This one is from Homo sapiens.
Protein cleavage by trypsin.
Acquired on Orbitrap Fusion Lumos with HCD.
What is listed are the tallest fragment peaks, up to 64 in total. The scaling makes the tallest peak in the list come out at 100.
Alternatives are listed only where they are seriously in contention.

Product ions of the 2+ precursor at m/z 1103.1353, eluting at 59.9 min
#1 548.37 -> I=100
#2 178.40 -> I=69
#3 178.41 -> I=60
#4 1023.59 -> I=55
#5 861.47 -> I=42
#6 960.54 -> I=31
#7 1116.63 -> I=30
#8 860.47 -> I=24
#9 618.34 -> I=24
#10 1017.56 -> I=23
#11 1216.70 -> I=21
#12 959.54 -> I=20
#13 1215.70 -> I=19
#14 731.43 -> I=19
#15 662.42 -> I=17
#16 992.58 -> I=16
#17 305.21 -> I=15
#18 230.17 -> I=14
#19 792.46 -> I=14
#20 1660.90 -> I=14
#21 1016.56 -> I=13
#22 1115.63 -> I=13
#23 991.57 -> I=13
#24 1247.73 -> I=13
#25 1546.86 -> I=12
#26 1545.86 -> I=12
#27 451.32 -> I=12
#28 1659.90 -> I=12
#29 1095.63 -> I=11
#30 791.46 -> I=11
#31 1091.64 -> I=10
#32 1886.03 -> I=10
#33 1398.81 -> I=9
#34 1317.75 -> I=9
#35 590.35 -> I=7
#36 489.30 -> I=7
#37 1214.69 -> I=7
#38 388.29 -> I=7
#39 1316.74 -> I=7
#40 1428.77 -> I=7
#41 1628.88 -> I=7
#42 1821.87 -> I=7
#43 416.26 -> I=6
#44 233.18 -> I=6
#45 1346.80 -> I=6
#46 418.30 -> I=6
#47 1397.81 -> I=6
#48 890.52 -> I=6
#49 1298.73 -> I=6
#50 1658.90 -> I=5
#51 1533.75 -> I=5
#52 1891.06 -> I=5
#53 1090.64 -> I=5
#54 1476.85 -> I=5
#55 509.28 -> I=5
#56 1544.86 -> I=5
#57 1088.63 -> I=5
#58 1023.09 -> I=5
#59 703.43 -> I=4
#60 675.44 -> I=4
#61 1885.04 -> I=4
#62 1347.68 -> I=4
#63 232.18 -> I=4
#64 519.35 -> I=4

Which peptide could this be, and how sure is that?
(tmtpro)-PSEIEVGVVTVENPK(tmtpro) (prob. 99%)

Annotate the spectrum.
305.21: whole tag
451.32: y1
489.30: b2
548.37: y2
590.35: a3
618.34: b3
662.42: y3
703.43: a4
731.43: b4
791.46: y4
860.47: b5
890.52: y5
959.54: b6
991.57: y6
992.58: y6 13C
1016.56: b7
1090.64: y7
1115.63: b8
1214.69: b9

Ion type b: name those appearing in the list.
b2, b3, b4, b5, b6, b7, b8 and b9.

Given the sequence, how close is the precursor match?
That is an error of +0.5 ppm, since the calculated m/z is 1103.1347.

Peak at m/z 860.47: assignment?
Assignment for m/z 860.47: b5, i.e. the first 5 residues (PSEIE), charge 1+.